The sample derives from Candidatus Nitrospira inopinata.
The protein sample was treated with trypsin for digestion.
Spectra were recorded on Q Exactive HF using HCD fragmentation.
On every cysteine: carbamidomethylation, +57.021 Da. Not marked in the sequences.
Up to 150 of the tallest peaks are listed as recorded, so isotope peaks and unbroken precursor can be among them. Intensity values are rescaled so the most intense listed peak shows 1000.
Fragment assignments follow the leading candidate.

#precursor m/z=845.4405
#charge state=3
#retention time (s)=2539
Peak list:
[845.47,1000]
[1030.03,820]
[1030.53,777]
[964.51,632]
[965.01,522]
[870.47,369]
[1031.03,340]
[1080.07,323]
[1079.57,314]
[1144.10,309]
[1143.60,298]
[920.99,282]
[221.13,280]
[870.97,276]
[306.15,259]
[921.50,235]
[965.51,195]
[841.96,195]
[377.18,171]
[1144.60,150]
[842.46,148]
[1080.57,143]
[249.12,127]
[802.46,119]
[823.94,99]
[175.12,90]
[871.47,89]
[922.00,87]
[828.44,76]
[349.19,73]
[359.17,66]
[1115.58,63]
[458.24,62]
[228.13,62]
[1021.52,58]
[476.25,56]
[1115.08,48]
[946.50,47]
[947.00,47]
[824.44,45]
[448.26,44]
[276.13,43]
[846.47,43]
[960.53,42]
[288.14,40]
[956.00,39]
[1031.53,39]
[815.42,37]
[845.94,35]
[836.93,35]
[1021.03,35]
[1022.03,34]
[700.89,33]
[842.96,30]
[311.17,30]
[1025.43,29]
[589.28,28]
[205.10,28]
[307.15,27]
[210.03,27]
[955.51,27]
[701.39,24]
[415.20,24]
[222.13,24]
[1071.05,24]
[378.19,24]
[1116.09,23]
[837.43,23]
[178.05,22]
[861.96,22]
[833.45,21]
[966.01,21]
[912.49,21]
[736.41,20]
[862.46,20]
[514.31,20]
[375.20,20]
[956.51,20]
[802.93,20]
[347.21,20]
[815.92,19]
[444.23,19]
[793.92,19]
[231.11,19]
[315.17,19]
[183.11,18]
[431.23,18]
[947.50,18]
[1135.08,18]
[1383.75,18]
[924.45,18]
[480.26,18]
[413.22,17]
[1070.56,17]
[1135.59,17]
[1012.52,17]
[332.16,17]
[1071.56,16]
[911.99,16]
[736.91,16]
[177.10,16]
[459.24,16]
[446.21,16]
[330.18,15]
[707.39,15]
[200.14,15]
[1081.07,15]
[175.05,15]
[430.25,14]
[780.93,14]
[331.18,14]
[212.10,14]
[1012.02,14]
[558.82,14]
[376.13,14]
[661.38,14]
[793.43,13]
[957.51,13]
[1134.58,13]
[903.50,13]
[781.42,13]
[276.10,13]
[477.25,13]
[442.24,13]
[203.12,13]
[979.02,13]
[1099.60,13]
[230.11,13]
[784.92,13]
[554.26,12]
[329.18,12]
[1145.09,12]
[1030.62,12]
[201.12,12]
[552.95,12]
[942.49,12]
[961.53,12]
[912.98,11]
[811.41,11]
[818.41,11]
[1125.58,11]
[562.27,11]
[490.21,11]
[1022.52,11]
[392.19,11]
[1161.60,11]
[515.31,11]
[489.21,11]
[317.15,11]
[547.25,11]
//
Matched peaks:
* 175.12 = y1 +R
* 480.26 = y4 +AFS
* 707.39 = y6 +QV
* 960.53 = y9 +GPV
* 558.82 = y10++ +R
* 700.89 = y13++ +GQV
* 736.41 = y14++ +A
* 793.43 = y15++ +N
* 841.96 = y16++ +P
* 870.47 = y17++ +G
* 920.99 = y18++ +T
* 964.51 = y19++ +S
* 1030.03 = y20++ +M
* 1079.57 = y21++ +V
* 1115.08 = y22++ +A
* 1143.60 = y23++ +G
* 249.12 = b2 +TF
* 306.15 = b3 +G
* 377.18 = b4 +A
* 476.25 = b5 +V
* 392.19 = y3-NH3
* 1099.60 = y10-NH3
* 1383.75 = y13-NH3
* 784.92 = y15-NH3++
* 833.45 = y16-NH3++
* 861.96 = y17-NH3++
* 911.99 = y18-H2O++
* 912.49 = y18-NH3++
* 955.51 = y19-H2O++
* 956.00 = y19-NH3++
* 1021.03 = y20-H2O++
* 1021.52 = y20-NH3++
* 1070.56 = y21-H2O++
* 231.11 = b2-H2O
* 288.14 = b3-H2O
* 359.17 = b4-H2O
* 458.24 = b5-H2O
* 589.28 = b6-H2O
* 221.13 = a2
* 349.19 = a4
* 448.26 = a5
* 177.10 = internal-FG-CO
* 200.14 = internal-QV-CO
* 205.10 = internal-FG
* 212.10 = internal-PN
* 228.13 = internal-QV
* 276.13 = internal-FGA
* 375.20 = internal-FGAV
* 222.13 = a2 iso1
* 307.15 = b3 iso1
* 378.19 = b4 iso1
* 459.24 = b5-H2O iso1
* 477.25 = b5 iso1
* 701.39 = y13++ iso1
* 736.91 = y14++ iso1
* 842.46 = y16++ iso1
* 842.96 = y16++ iso2
* 862.46 = y17-NH3++ iso1
* 870.97 = y17++ iso1
* 871.47 = y17++ iso2
* 912.98 = y18-NH3++ iso1
* 921.50 = y18++ iso1
* 922.00 = y18++ iso2
* 956.51 = y19-NH3++ iso1
* 961.53 = y9 iso1
* 965.01 = y19++ iso1
* 965.51 = y19++ iso2
* 966.01 = y19++ iso3
* 1022.03 = y20-NH3++ iso1
* 1022.52 = y20-NH3++ iso2
* 1030.53 = y20++ iso1
* 1031.03 = y20++ iso2
* 1031.53 = y20++ iso3
* 1080.07 = y21++ iso1
* 1080.57 = y21++ iso2
* 1081.07 = y21++ iso3
* 1115.58 = y22++ iso1
* 1116.09 = y22++ iso2
* 1144.10 = y23++ iso1
* 1144.60 = y23++ iso2
* 1145.09 = y23++ iso3
Sequence: TFGAVMSTGPNAGQVRGPVQVAFSR (99%)
Mods: none
Chemical formula: C110H176N34O33S
Calculated mass: 2533.2860 Da
Explained intensity: 78%
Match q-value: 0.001
Protein: CRISPR-associated protein Csd2 (NITINOP_2581, A0A0S4KSV4)
Residues the ladder does not order: T1-F2, G13-V15, G17-V19, Q20-V21, A22-S24